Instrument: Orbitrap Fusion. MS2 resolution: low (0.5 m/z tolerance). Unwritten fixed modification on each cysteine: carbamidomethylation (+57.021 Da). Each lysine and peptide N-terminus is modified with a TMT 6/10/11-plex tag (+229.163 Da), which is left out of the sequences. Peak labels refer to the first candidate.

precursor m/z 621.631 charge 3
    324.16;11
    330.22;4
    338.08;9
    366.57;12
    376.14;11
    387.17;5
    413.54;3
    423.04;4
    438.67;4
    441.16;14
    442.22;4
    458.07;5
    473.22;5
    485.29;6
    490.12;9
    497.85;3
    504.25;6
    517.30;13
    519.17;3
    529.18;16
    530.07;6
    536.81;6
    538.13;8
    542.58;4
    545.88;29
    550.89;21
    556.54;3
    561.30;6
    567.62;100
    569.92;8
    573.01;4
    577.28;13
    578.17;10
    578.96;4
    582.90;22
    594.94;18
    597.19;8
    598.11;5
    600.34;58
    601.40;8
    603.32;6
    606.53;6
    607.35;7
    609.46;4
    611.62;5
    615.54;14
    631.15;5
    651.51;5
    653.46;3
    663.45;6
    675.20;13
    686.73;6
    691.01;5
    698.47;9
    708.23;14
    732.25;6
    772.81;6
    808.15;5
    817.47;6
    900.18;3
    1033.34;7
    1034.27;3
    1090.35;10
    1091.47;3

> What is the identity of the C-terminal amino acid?
Arginine, R.

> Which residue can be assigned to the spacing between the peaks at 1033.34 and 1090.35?
Gap of 57.01 observed, consistent with residue mass 57.02 for glycine (G).

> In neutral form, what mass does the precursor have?
Computed: 1861.871 Da. Method: (m/z − 1.00728) × 3.

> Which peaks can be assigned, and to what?
545.88 [y10 2+], 529.18 [b9-H3PO4 2+], 441.16 [b3-H3PO4], 708.23 [y6], 615.54 [precursor-H2O 3+], 675.20 [b5-H3PO4], 517.30 [y9 2+], 366.57 [b6-H3PO4 2+], 376.14 [y3-NH3], 1090.35 [y10], 698.47 [y13 2+], 338.08 [b5-H3PO4 2+], 490.12 [y4], 538.13 [b4-H3PO4], 1033.34 [y9], 561.30 [y5], 686.73 [b12-H3PO4 2+], 732.25 [b6-H3PO4], 442.22 [b3-H3PO4 M+1], 1034.27 [y9 M+1], 1091.47 [y10 M+1]

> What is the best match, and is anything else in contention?
AS[Phospho]APHGPLDM[Oxidation]APFAR (99%)

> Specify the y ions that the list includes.
y4, y5, y6, y9, y10 and y13.

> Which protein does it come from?
Sesquipedalian-1 (PHETA1, Q8N4B1), residues 212 to 226.

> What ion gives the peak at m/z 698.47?
It is y13 2+ at m/z 698.47: the last 13 residues (APHGPLDMAPFAR), charge 2+.